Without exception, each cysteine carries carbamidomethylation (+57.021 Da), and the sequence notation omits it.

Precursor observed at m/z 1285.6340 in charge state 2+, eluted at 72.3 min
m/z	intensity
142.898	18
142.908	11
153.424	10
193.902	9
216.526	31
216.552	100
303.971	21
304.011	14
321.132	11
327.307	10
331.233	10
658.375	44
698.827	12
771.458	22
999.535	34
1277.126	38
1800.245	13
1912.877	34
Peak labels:
y3: 331.233
y6: 658.375
y7: 771.458
b17: 1912.877
Possible identities:
#1 NEVDDTQIQAARDDVELPTELAK - 60%

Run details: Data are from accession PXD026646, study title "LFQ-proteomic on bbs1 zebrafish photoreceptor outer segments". The material is from Danio rerio. Experimental condition: material: photoreceptor outer segments (retina); genotype: wild type sibling; time: adult, 5 months; extract: sucrose gradient enriched outer segments. Protease used: trypsin. Spectra were recorded on Q Exactive HF using HCD fragmentation.